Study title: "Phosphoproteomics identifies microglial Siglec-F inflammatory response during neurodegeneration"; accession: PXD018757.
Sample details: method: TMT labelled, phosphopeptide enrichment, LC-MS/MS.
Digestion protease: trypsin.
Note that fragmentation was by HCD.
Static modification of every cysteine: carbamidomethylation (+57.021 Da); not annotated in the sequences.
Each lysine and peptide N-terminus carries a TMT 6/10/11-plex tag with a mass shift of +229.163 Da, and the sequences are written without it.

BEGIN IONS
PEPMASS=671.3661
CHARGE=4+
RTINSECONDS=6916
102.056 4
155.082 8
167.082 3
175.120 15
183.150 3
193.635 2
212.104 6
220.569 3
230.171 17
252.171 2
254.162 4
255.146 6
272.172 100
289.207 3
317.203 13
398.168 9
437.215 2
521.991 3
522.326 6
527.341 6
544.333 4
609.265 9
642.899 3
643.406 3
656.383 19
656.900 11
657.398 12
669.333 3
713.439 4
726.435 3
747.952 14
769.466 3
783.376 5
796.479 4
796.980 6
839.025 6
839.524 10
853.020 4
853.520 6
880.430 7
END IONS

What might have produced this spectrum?
  SPLELGEKLS(ph)PLPGGPGAGDPR (prob. 0.99)

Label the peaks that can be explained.
- y_2, 272.17
- b_4, 656.38
- tag ion, 230.17
- y_1, 175.12
- b_10-H3PO4^2, 747.95
- b_1, 317.20
- b_8^2 13C, 657.40
- b_8^2, 656.90
- PGAGD internal, 398.17
- PG internal, 155.08
- y_10, 880.43
- b_11-H3PO4^2 13C, 796.98
- PGG internal, 212.10
- b_3, 527.34
- y_2-NH3, 255.15
- b_12-H3PO4^2 13C, 853.52
- y_9, 783.38
- E immonium, 102.06
- b_11-H3PO4^2, 796.48
- b_12-H3PO4^2, 853.02
- GEK internal, 544.33
- y_2-H2O, 254.16
- b_9^2, 713.44
- y_7, 669.33
- a_1, 289.21
- b_5, 769.47
- PGGPGA internal, 437.22

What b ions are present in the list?
b1, b3, b4, b5, b8 and b9.

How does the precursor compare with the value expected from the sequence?
Using the theoretical m/z of 671.3622, one obtains an error of +5.9 ppm.

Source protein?
NGFI-A-binding protein 2 (Nab2, Q61127), residues 162 to 183.

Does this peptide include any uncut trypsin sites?
Yes, 1: after K8.